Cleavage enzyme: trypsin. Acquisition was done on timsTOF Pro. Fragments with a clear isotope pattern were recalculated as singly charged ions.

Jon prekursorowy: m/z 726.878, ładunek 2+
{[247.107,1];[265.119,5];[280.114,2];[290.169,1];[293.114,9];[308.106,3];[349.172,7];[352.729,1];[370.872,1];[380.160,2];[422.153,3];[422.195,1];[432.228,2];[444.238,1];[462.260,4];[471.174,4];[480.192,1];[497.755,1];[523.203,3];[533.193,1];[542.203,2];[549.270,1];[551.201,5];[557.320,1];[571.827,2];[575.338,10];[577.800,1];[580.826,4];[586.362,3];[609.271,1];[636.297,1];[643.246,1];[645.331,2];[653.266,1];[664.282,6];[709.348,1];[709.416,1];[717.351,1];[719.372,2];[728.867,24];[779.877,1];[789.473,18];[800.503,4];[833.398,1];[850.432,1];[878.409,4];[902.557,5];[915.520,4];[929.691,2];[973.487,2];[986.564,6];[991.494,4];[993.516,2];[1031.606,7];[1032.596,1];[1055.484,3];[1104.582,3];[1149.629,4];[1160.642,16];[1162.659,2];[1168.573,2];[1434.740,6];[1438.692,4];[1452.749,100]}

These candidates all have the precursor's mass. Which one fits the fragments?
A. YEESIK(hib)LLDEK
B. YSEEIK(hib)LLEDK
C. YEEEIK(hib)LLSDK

C, namely YEEEIK(hib)LLSDK.

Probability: 90%
Annotated peaks: {"a2": 265.119, "b2": 293.114, "y3": 349.172, "b3": 422.153, "y4": 462.260, "a4": 523.203, "b4-H2O": 533.193, "b4": 551.201, "y5": 575.338, "y9^2": 580.826, "b5": 664.282, "y6": 789.473, "b6": 878.409, "y7": 902.557, "b7-H2O": 973.487, "b7": 991.494, "y8": 1031.606, "b8": 1104.582, "y9": 1160.642, "parent": 1452.749}